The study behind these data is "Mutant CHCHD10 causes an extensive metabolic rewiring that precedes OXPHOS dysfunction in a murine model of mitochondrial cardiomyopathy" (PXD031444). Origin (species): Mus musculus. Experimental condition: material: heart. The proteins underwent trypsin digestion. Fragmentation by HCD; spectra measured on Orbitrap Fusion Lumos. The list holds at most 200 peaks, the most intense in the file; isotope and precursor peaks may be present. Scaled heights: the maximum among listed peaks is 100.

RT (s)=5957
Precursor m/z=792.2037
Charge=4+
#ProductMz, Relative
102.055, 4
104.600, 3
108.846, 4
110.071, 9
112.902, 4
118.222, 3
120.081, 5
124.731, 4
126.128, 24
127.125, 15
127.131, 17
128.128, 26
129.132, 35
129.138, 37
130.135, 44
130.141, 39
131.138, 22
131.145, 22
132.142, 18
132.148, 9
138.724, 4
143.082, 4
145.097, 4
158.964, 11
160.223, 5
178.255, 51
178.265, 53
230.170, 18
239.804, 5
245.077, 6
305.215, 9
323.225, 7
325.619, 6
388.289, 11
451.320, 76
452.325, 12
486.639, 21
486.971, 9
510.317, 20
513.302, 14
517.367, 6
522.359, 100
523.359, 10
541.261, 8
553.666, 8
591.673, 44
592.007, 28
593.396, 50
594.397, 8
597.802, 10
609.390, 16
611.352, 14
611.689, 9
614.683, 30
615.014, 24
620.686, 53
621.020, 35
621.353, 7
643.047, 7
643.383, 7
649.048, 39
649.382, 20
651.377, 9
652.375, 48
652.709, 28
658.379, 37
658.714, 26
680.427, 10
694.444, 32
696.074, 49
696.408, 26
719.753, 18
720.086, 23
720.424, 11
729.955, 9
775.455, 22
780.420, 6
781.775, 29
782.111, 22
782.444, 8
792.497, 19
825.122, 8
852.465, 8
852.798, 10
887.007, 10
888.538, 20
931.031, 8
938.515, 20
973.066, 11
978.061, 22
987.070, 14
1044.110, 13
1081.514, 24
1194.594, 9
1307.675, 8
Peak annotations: [(102.055, "imm(E)"), (110.071, "imm(H)"), (126.128, "reporter"), (127.125, "reporter"), (127.131, "reporter"), (128.128, "reporter"), (129.132, "reporter"), (129.138, "reporter"), (130.135, "reporter"), (130.141, "reporter"), (131.138, "reporter"), (131.145, "reporter"), (132.142, "reporter"), (132.148, "reporter"), (143.082, "AA internal"), (245.077, "ED internal"), (305.215, "whole tag"), (451.320, "y1"), (452.325, "y1 isotope"), (486.639, "b7+++"), (486.971, "b7+++ isotope"), (510.317, "b8+++"), (513.302, "b6++"), (517.367, "b2"), (522.359, "y2"), (523.359, "y2 isotope"), (591.673, "b10+++"), (592.007, "b10+++ isotope"), (593.396, "y3"), (594.397, "y3 isotope"), (620.686, "b11+++"), (621.020, "b11+++ isotope"), (621.353, "b11+++ 2nd isotope"), (658.379, "b12+++"), (658.714, "b12+++ isotope"), (694.444, "y4"), (696.074, "b13+++"), (696.408, "b13+++ isotope"), (719.753, "b14+++"), (720.086, "b14+++ isotope"), (720.424, "b14+++ 2nd isotope"), (775.455, "b4"), (781.775, "b16+++"), (782.111, "b16+++ isotope"), (782.444, "b16+++ 2nd isotope"), (887.007, "b10++"), (888.538, "b5"), (938.515, "y6"), (978.061, "b12-H2O++"), (987.070, "b12++")]
Potential peptides:
1. [+304.2071]-VLEELHK[+304.2071]AEDSLLAADETAAK[+304.2071] (confident)
PTMs: a TMTpro tag on the N-terminus, a TMTpro tag on K7 and a TMTpro tag on K21; Elemental formula: C121[13C]21H236N28[15N]6O45; Monoisotopic mass: 3164.7750 Da; Error: +3.4 ppm; Bond coverage: 17 of 20; Protein: Tropomyosin 1, alpha (Tpm1, F8WID5); Taxon: Mus musculus